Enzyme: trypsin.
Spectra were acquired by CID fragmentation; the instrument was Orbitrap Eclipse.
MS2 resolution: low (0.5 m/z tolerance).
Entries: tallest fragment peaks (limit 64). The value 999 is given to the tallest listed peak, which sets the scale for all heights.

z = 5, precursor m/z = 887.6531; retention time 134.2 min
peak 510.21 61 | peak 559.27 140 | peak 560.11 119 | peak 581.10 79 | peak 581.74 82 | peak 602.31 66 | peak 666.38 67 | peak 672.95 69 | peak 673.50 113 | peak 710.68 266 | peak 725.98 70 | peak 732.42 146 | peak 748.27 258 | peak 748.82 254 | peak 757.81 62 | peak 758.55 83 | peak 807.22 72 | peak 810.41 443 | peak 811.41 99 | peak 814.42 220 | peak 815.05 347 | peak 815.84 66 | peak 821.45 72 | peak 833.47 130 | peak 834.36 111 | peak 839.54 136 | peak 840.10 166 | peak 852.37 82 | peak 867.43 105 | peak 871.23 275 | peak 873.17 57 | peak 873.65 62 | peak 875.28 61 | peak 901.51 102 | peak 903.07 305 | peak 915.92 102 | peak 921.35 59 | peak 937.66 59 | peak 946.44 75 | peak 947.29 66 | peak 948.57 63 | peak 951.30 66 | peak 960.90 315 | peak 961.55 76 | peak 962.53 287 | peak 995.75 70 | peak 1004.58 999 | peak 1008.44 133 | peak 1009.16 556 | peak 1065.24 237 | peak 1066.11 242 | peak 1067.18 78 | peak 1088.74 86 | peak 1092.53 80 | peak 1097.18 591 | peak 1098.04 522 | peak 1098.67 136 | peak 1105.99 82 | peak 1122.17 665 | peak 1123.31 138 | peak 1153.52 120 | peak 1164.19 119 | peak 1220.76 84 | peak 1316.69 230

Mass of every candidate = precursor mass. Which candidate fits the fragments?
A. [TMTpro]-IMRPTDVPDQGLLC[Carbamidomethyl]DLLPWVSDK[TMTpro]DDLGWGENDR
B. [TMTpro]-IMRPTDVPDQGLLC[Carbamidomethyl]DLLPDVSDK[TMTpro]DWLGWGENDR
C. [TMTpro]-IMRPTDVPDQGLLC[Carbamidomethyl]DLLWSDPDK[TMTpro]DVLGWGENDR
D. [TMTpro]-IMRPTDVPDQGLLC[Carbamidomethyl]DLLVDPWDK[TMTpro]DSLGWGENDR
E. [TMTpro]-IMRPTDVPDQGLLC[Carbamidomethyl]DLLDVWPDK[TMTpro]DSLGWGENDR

C, namely [TMTpro]-IMRPTDVPDQGLLC[Carbamidomethyl]DLLWSDPDK[TMTpro]DVLGWGENDR.

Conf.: almost certain, 98%
Peak assignments:
* 1097.18 = y16(2+)
* 960.90 = y14(2+)
* 903.07 = y13(2+)
* 871.23 = b13(2+)
* 1065.24 = b16(2+)
* 814.42 = b12(2+)
* 559.27 = b7(2+)
* 1008.44 = b15(2+)
* 833.47 = y7
* 1153.52 = y17(2+)
* 946.44 = y8
* 807.22 = y18(3+)
* 757.81 = b11(2+)